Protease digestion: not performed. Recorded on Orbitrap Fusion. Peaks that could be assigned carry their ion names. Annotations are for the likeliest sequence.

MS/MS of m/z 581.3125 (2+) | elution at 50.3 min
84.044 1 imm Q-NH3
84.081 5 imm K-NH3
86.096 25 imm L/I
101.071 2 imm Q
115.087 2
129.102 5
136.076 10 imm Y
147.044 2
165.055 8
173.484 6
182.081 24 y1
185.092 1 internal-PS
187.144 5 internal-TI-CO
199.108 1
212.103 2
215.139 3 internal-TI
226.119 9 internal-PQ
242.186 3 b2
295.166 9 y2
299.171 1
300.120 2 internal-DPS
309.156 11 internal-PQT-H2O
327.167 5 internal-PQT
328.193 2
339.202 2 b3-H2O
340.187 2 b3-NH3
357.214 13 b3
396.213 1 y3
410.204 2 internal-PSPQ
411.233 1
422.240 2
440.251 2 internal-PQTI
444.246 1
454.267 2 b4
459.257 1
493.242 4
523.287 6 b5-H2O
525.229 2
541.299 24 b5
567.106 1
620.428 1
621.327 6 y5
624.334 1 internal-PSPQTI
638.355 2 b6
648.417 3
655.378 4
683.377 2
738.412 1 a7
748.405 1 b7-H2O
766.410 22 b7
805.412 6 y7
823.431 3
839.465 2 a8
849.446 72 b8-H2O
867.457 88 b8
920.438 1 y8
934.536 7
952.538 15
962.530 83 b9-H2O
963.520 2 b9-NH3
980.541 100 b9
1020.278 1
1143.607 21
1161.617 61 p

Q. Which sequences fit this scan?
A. KLDPSPQTIY, 99%